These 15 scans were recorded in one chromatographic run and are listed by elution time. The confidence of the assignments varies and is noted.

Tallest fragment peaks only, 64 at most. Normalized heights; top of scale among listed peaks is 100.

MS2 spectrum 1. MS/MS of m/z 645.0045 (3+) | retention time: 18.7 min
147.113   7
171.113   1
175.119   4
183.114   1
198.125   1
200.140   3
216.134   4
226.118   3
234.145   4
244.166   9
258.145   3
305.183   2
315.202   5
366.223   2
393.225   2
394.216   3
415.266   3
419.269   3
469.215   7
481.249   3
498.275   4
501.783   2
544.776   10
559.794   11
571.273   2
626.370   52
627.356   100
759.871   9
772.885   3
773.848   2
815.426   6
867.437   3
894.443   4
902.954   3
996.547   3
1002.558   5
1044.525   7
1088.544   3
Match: KASKPTSDSREVSNGIEK, highly likely, 90%
Precursor error: +0.2 ppm
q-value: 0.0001
Annotated peaks: {"147.113": "y1", "183.114": "b2-NH3", "200.140": "b2", "258.145": "y2-H2O", "415.266": "b4", "559.794": "y10++", "759.871": "y14++", "772.885": "b15++", "815.426": "b8", "867.437": "y16++", "894.443": "y17-NH3++", "902.954": "y17++"}

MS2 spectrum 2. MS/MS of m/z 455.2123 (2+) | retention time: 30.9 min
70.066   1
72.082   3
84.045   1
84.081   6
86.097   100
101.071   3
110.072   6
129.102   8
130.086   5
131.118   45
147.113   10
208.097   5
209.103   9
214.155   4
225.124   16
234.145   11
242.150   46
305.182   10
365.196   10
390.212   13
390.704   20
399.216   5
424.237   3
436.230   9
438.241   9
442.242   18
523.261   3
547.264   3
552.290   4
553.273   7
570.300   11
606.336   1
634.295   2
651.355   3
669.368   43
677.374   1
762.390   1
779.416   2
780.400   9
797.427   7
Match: LEQCMASK, about even, 60%; else LQECMASK, less likely, 35%
Annotated peaks for the first candidate: {"84.045": "imm(E-H2O)", "84.081": "imm(K-NH3)", "86.097": "imm(L/I)", "101.071": "imm(Q)", "129.102": "y1-H2O", "130.086": "y1-NH3", "147.113": "y1", "225.124": "b2-H2O", "234.145": "y2", "305.182": "y3", "436.230": "y4"}

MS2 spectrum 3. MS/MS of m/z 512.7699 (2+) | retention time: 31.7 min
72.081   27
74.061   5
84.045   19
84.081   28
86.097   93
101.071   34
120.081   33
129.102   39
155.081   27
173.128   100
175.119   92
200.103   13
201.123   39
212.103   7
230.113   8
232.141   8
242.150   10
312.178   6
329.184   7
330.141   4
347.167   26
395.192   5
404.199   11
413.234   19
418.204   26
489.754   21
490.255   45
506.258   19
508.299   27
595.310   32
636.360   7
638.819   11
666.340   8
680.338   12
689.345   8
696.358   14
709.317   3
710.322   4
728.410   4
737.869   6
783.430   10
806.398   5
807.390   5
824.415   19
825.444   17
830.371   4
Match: SIQTPWHR, almost certain, 99%
Precursor error: +0.2 ppm
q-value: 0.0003
Annotated peaks: {"74.061": "imm(T)", "84.045": "imm(Q-NH3)", "86.097": "imm(L/I)", "101.071": "imm(Q)", "173.128": "a2", "175.119": "y1", "201.123": "b2", "212.103": "int. QT-H2O", "230.113": "int. QT", "242.150": "int. IQ", "312.178": "y2", "329.184": "b3", "404.199": "y6-NH3++", "595.310": "y4", "696.358": "y5", "806.398": "y6-H2O", "807.390": "y6-NH3", "824.415": "y6"}

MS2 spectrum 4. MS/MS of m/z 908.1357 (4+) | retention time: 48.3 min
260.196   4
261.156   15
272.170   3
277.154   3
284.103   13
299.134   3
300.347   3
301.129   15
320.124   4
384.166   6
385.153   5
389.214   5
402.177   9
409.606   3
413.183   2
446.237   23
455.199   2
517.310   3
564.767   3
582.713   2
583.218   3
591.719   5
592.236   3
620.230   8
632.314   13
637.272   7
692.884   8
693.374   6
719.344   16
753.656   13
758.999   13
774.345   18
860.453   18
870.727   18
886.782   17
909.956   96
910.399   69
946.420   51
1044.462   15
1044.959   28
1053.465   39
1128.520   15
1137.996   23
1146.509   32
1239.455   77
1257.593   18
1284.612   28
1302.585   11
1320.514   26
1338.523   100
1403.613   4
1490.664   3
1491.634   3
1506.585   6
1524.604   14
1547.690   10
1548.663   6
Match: HPSWEEEDDGGVWNTAGSQGSTSSHNSASWGQGGK, highly likely, 90%
Precursor error: +0.7 ppm
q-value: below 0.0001
Annotated peaks: {"261.156": "y3", "301.129": "int. WN", "384.166": "int. WNT-H2O", "389.214": "y4", "402.177": "int. WNT", "446.237": "y5", "564.767": "y11++", "582.713": "b10-H2O++", "583.218": "b10-H2O++ isotope", "591.719": "b10++", "620.230": "b11++", "632.314": "y6", "637.272": "b5", "719.344": "y7", "774.345": "y16++", "910.399": "y19++", "1044.462": "y22-H2O++", "1044.959": "y22-NH3++", "1053.465": "y22++", "1128.520": "y11", "1137.996": "y23-NH3++", "1146.509": "y23++", "1239.455": "b11", "1302.585": "y13", "1320.514": "b12-H2O", "1338.523": "b12", "1490.664": "y15", "1506.585": "b13-H2O", "1524.604": "b13", "1547.690": "y16"}

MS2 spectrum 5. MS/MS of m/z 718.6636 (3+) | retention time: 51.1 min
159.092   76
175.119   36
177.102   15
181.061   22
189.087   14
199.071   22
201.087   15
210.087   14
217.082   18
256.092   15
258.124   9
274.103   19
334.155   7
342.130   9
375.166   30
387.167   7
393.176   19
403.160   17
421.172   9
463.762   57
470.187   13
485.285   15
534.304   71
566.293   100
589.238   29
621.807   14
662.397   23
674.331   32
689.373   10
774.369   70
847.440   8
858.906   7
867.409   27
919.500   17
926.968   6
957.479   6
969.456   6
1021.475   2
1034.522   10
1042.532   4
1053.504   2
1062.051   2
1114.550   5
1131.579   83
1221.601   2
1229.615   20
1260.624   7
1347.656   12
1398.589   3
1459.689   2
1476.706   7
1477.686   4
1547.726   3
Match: ESGFWAESEPDEQKPYVR, almost certain, 99%
Precursor error: -0.6 ppm
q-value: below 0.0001
Annotated peaks: {"159.092": "imm(W)", "175.119": "y1", "189.087": "a2", "199.071": "b2-H2O", "201.087": "int. AE", "217.082": "b2", "256.092": "b3-H2O", "258.124": "int. WA", "274.103": "b3", "334.155": "int. FW", "342.130": "int. EPD", "387.167": "int. WAE", "393.176": "a4", "403.160": "b4-H2O", "421.172": "b4", "470.187": "int. PDEQ", "534.304": "y4", "566.293": "y9++", "589.238": "b5-H2O", "621.807": "y10-H2O++", "662.397": "y5", "674.331": "y11++", "774.369": "y13++", "867.409": "y14++", "919.500": "y7", "969.456": "y16++", "1034.522": "y8", "1114.550": "y9-NH3", "1131.579": "y9", "1260.624": "y10", "1347.656": "y11", "1476.706": "y12", "1547.726": "y13"}

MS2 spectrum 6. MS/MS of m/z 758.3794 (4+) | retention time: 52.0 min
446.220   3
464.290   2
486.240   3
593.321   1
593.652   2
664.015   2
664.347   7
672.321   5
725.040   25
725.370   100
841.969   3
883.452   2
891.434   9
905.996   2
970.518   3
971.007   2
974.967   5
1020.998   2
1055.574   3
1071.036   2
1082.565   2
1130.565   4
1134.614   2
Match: RNSQWVPTLPNSSHHLDAVPCSTTINR, about even, 60%; else other, about even, 40%
Annotated peaks: {"446.220": "y8++", "486.240": "b4", "672.321": "b5", "725.370": "b13-H2O++", "891.434": "y8", "974.967": "y18++", "1020.998": "b18++", "1082.565": "b9", "1130.565": "y21++"}

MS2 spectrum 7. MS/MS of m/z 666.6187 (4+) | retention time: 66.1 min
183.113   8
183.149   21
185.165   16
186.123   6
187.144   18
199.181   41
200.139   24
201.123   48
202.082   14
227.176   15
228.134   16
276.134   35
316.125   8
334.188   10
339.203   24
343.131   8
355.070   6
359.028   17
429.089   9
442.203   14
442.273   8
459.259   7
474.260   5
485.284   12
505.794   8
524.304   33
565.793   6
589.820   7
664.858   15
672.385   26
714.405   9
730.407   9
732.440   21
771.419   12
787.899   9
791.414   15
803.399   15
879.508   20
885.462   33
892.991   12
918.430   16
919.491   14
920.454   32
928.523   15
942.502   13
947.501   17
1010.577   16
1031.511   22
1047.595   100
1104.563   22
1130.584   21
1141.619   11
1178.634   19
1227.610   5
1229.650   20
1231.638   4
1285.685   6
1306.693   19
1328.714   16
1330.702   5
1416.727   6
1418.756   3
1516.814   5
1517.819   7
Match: TVFQPVHPIQPIQMPAFTTVQRK, highly likely, 90%
Precursor error: +1.5 ppm
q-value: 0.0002
Annotated peaks: {"183.113": "b2-H2O", "201.123": "b2", "334.188": "int. PVH", "339.203": "int. PIQ", "485.284": "int. TVQR", "524.304": "y9++", "565.793": "b10-NH3++", "589.820": "y10++", "672.385": "b6", "732.440": "y6", "791.414": "b7-H2O", "879.508": "y7", "892.991": "b16++", "919.491": "y16-NH3++", "1047.595": "y9", "1130.584": "b10-NH3", "1178.634": "y10", "1306.693": "y11", "1516.814": "y13", "1517.819": "y13 isotope"}

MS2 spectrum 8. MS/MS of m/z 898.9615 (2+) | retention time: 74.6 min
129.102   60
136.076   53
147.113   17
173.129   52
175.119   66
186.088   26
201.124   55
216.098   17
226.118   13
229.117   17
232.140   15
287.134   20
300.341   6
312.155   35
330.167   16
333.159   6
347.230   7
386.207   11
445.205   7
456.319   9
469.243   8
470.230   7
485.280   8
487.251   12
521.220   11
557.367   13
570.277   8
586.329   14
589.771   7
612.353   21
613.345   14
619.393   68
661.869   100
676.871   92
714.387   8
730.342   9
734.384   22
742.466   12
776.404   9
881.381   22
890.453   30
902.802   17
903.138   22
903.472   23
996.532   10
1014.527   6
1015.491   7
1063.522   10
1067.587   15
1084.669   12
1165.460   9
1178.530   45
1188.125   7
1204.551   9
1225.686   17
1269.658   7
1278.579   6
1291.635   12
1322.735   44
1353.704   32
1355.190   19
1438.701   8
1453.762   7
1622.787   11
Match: LSEDERAVYDIFLAR, almost certain, 99%
Precursor error: -1.1 ppm
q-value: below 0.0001
Annotated peaks: {"136.076": "imm(Y)", "173.129": "a2", "175.119": "y1", "201.124": "b2", "229.117": "int. DI", "312.155": "b3-H2O", "330.167": "b3", "589.771": "b10++", "612.353": "y10++", "619.393": "y5", "676.871": "y11++", "730.342": "b6", "734.384": "y12++", "776.404": "b13++", "890.453": "precursor-NH3++", "996.532": "y8", "1063.522": "b9", "1067.587": "y9", "1178.530": "b10", "1291.635": "b11", "1438.701": "b12", "1622.787": "b14"}

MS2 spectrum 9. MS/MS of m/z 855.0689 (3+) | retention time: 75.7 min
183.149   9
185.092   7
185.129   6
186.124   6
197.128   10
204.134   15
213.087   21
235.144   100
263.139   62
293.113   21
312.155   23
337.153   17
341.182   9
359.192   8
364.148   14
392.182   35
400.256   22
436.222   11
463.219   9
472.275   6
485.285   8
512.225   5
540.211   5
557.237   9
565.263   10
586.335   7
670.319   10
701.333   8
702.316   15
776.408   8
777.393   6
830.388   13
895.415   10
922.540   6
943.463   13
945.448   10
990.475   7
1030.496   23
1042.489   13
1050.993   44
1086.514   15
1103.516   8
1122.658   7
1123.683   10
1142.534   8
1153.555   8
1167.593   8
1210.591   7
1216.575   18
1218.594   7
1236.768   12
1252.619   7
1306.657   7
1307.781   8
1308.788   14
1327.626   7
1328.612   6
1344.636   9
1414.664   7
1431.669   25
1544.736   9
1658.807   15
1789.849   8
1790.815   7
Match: VYEAPDVMNLSQWSLQHEVSCK, almost certain, 99%
Precursor error: -1.3 ppm
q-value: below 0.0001
Annotated peaks: {"185.092": "int. PD-CO", "213.087": "int. PD", "235.144": "a2", "263.139": "b2", "293.113": "int. YE", "312.155": "int. PDV", "337.153": "y3", "364.148": "int. YEA", "392.182": "b3", "436.222": "y4", "463.219": "b4", "557.237": "int. PDVMN", "565.263": "y5", "670.319": "int. PDVMNL", "702.316": "y6", "830.388": "y7", "895.415": "y15++", "943.463": "y8", "1030.496": "y9", "1042.489": "y18-NH3++", "1050.993": "y18++", "1086.514": "y19++", "1142.534": "y20-NH3++", "1216.575": "y10", "1344.636": "y11", "1431.669": "y12", "1544.736": "y13", "1658.807": "y14", "1789.849": "y15"}

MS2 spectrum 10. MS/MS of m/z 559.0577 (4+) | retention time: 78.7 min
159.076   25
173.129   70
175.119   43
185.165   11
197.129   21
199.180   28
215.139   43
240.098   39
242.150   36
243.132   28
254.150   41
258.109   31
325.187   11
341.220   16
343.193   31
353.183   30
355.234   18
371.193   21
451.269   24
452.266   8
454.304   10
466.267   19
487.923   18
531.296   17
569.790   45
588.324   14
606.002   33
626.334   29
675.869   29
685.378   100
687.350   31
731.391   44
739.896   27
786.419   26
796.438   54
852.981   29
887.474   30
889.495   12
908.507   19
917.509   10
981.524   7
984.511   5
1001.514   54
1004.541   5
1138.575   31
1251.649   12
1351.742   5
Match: ASLEQLLQVLHNTTPHYIR, almost certain, 99%
Precursor error: +0.1 ppm
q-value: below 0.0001
Annotated peaks: {"159.076": "b2", "175.119": "y1", "215.139": "int. LE-CO", "240.098": "int. EQ-H2O", "242.150": "int. QL", "243.132": "int. LE", "254.150": "b3-H2O", "258.109": "int. EQ", "341.220": "int. LQV", "343.193": "y5++", "353.183": "int. LEQ-H2O", "355.234": "int. QLL", "371.193": "int. LEQ", "451.269": "y3", "454.304": "int. LLQV", "531.296": "y13+++", "569.790": "y9++", "588.324": "y4", "626.334": "y10++", "675.869": "y11++", "685.378": "y5", "739.896": "y12++", "786.419": "y6", "796.438": "y13++", "852.981": "y14++", "887.474": "y7", "981.524": "y16++", "1001.514": "y8", "1138.575": "y9", "1251.649": "y10"}

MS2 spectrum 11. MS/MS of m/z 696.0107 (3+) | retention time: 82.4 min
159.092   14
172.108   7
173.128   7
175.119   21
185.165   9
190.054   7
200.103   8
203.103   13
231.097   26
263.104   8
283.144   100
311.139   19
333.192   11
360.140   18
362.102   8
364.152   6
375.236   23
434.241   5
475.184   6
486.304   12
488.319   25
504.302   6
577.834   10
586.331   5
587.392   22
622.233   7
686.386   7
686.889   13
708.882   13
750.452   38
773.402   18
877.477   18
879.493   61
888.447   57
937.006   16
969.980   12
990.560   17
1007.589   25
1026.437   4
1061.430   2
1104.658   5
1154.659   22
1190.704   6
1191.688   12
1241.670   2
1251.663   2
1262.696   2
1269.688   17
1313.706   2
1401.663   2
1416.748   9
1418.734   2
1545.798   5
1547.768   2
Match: FYTEEFDFKEYVISIR, almost certain, 99%
Precursor error: +0.4 ppm
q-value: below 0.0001
Annotated peaks: {"175.119": "y1", "203.103": "int. TE-CO", "231.097": "int. TE", "263.104": "int. FD", "283.144": "a2", "311.139": "b2", "360.140": "int. TEE", "375.236": "y3", "488.319": "y4", "504.302": "y8++", "577.834": "y9++", "587.392": "y5", "708.882": "y11++", "750.452": "y6", "773.402": "y12++", "879.493": "y7", "888.447": "y14++", "969.980": "y15++", "990.560": "y8-NH3", "1007.589": "y8", "1061.430": "b8-H2O", "1154.659": "y9", "1269.688": "y10", "1416.748": "y11", "1545.798": "y12"}

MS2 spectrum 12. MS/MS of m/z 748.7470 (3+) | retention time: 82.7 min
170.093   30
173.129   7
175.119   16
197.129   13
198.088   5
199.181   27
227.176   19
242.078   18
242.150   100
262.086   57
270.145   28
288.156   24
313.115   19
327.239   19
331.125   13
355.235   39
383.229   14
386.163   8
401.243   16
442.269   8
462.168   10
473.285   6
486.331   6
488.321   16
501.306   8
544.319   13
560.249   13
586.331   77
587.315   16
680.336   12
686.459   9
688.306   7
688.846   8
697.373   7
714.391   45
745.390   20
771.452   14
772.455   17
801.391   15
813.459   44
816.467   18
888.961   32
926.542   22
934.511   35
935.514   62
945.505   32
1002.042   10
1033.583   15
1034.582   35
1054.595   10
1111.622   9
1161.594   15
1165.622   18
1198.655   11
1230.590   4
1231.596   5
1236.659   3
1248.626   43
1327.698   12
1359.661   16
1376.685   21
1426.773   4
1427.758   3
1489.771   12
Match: GAIILSSLLQSCDQEVVNKVK, highly likely, 90%
Precursor error: -0.2 ppm
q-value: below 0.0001
Annotated peaks: {"242.150": "b3", "270.145": "int. LSS-H2O", "288.156": "int. LSS", "327.239": "a4", "355.235": "b4", "401.243": "int. ILSS", "442.269": "int. SLLQ", "488.321": "y4", "680.336": "y12-NH3++", "686.459": "y6", "688.846": "y12++", "745.390": "y13++", "888.961": "y16++", "945.505": "y17++", "1002.042": "y18++", "1161.594": "y10", "1231.596": "y11-NH3", "1248.626": "y11", "1359.661": "y12-NH3", "1376.685": "y12", "1489.771": "y13"}

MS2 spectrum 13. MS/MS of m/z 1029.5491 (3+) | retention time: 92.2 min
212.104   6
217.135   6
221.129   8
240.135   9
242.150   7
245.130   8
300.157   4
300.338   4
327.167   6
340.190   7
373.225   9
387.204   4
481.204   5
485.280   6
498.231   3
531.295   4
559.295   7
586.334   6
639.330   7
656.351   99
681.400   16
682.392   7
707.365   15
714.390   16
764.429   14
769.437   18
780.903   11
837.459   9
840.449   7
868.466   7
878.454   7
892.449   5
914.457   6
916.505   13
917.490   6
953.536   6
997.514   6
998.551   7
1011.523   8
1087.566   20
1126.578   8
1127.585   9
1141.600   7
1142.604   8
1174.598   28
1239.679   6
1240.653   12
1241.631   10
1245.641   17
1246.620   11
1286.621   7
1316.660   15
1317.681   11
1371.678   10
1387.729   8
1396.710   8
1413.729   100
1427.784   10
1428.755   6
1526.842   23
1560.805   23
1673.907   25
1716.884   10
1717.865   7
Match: GTKPFKPLEQLMGVFPAASGNFLPPTWR, almost certain, 99%
Precursor error: +1.4 ppm
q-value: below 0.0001
Annotated peaks: {"217.135": "int. PF-CO", "240.135": "int. PAA", "242.150": "int. QL", "245.130": "int. PF", "327.167": "int. PAAS", "340.190": "int. PLE", "373.225": "int. KPF", "387.204": "int. FPAA", "498.231": "int. PAASGN", "531.295": "b5", "559.295": "y4", "639.330": "y5-NH3", "656.351": "y5", "707.365": "y13++", "714.390": "b13++", "769.437": "y6", "780.903": "y14++", "837.459": "b15++", "916.505": "y7", "1087.566": "y9", "1174.598": "y10", "1245.641": "y11", "1316.660": "y12", "1396.710": "y13-NH3", "1413.729": "y13", "1427.784": "b13", "1526.842": "b14", "1560.805": "y14", "1673.907": "b15", "1716.884": "y16"}

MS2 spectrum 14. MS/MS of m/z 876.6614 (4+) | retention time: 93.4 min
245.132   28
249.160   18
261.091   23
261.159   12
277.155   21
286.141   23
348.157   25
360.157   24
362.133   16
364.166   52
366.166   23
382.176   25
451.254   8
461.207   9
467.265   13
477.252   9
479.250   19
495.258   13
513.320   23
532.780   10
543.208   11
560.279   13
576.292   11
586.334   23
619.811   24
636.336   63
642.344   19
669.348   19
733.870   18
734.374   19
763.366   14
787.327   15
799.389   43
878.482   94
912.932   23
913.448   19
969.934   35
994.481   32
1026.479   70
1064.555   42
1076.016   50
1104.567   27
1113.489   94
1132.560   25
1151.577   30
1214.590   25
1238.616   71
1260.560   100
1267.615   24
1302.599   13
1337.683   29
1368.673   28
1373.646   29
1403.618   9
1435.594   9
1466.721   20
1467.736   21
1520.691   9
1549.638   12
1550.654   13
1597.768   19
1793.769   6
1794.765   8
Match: LMDTYYLMKEDFENIMEVSSWGGKPSAFSK, almost certain, 99%
Precursor error: +0.9 ppm
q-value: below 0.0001
Annotated peaks: {"245.132": "b2", "360.157": "b3", "461.207": "b4", "532.780": "y10++", "543.208": "int. DTYY", "576.292": "y11++", "619.811": "y12++", "636.336": "y6", "669.348": "y13++", "733.870": "y14++", "734.374": "y14++ isotope", "787.327": "b6", "799.389": "y15++", "878.482": "y9", "1064.555": "y10", "1151.577": "y11", "1238.616": "y12", "1302.599": "y23++", "1337.683": "y13", "1403.618": "b11", "1466.721": "y14", "1467.736": "y14 isotope", "1597.768": "y15", "1793.769": "b14", "1794.765": "b14 isotope"}

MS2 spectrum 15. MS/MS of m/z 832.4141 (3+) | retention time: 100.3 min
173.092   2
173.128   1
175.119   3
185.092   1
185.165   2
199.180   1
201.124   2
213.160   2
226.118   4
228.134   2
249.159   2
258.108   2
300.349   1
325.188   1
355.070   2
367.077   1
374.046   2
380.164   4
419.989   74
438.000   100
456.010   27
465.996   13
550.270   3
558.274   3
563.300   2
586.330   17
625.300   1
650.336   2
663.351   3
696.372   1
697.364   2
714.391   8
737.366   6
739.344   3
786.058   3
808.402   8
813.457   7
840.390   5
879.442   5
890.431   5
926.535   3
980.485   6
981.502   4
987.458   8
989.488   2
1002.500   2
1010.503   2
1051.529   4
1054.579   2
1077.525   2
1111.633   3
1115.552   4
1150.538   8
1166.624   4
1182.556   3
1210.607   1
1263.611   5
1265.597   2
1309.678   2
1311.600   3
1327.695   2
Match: NNKEAFSVVGSVLYFTNFCLDK, highly likely, 90%
Precursor error: +0.1 ppm
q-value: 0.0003
Annotated peaks: {"558.274": "b11-H2O++", "625.300": "y5", "739.344": "y6", "840.390": "y7", "890.431": "b8", "987.458": "y8", "989.488": "b9", "1115.552": "b11-H2O", "1150.538": "y9", "1263.611": "y10", "1327.695": "b13-H2O"}
Apparently also in the isolation window: LCYVALDFEQEMATAASSSSLEK/3 at m/z 831.72, with b3 380.164, b5 550.270, y5 563.300, y6 650.336, b6 663.351, y7 737.366, y8 808.402, y9 879.442, y10 980.485, y11 1051.529, y12 1182.556, y13 1311.600

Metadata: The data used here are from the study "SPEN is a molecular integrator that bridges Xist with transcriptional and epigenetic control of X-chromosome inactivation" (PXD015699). The origin of the sample is Mus musculus. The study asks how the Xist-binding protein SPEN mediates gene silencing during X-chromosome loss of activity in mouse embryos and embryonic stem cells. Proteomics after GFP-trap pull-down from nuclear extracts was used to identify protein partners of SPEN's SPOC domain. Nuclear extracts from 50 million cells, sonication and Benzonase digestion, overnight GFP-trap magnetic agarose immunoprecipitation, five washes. Digest: trypsin. Acquisition details: instrument Q Exactive HF-X, fragmentation HCD.